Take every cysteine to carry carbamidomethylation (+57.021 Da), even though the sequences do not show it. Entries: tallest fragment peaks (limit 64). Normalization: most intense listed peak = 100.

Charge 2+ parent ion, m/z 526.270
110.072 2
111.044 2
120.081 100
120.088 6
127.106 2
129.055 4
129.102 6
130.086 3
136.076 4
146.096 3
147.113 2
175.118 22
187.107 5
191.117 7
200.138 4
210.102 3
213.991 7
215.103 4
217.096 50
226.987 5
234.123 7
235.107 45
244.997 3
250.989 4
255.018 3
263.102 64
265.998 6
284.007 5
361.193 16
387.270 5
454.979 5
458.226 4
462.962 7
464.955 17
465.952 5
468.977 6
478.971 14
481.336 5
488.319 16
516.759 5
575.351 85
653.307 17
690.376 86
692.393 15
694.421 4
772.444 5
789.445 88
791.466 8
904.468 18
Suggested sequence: FDVDSTVIR (probable, 90%)
Share of listed intensity explained: 66% | From protein: Phosphoserine phosphatase (PSPH, P78330) | Location: 19-27 | Species: Homo sapiens | Neutral mass: 1050.525 Da
Marked peaks: 120.081 imm F, 789.445 y7, 690.376 y6, 575.351 y5, 263.102 b2, 235.107 a2, 175.118 y1, 904.468 y8, 488.319 y4, 387.270 y3, 187.107 int. DV-CO, 215.103 int. DV

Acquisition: Material from Homo sapiens was analysed. The fragments were produced by HCD.